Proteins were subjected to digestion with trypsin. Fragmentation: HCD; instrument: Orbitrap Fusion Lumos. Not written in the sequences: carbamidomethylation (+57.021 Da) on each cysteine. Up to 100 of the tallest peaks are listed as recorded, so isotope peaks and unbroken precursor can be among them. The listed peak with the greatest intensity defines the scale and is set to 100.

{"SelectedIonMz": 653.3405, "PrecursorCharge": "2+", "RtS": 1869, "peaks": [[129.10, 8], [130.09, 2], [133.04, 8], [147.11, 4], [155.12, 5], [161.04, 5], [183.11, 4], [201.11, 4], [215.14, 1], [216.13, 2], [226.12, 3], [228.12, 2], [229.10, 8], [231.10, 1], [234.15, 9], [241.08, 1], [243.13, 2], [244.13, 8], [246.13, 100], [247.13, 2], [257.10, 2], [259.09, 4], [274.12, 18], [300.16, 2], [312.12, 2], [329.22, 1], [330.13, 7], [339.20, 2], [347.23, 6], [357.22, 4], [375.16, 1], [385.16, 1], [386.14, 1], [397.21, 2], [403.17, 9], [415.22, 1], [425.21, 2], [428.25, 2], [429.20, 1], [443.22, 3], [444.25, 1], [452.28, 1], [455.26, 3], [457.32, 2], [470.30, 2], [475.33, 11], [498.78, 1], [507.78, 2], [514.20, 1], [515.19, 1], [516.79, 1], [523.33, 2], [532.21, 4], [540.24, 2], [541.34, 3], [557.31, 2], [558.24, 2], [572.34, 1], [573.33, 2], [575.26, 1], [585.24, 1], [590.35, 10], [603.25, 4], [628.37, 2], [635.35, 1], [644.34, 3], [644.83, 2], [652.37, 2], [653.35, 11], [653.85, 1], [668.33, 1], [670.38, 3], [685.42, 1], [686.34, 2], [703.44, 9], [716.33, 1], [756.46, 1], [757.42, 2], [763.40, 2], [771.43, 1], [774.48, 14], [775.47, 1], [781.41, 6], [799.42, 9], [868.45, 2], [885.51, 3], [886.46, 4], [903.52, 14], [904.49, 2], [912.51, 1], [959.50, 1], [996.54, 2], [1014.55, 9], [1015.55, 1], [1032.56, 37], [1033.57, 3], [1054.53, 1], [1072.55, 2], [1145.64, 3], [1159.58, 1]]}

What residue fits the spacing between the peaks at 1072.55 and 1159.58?
Here the gap is 87.03, a match for serine (S) with its residue mass of 87.03.

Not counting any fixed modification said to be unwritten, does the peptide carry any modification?
None.

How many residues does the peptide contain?
11 residues.

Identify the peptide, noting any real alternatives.
CIEEAIDKLSK - almost certain, 99%

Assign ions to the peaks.
246.13	a2+
1032.56	y9+
274.12	b2+
774.48	y7+
903.52	y8+
475.33	y4+
590.35	y5+
1014.55	y9-H2O+
234.15	y2+
403.17	b3+
703.44	y6+
133.04	a1+
129.10	y1-H2O+
244.13	int(DK)
330.13	int(EEA)
347.23	y3+
357.22	int(IDK)
532.21	b4+
259.09	int(EE)
603.25	b5+
147.11	y1+
885.51	y8-H2O+
644.34	prec-H2O++
1033.57	y9+ isotope
1145.64	y10+
312.12	int(EEA-H2O)
507.78	y9-H2O++
1072.55	b9+
644.83	prec-NH3++
130.09	y1-NH3+
470.30	int(IDKL)
300.16	int(AID)
428.25	int(AIDK)
216.13	y2-H2O+
247.13	a2+ isotope
457.32	y4-H2O+
573.33	y10++
243.13	int(IE)
241.08	int(EE-H2O)
444.25	int(DKLS)
429.20	int(EAID)
572.34	y5-H2O+
329.22	y3-H2O+
585.24	b5-H2O+
385.16	b3-H2O+
756.46	y7-H2O+
516.79	y9++
716.33	b6+
1015.55	y9-H2O+ isotope
1054.53	b9-H2O+
215.14	int(IE-CO)
231.10	int(EE-CO)
1159.58	b10+
685.42	y6-H2O+
514.20	b4-H2O+

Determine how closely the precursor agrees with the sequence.
Theory gives m/z 653.3396; the error is then +1.4 ppm.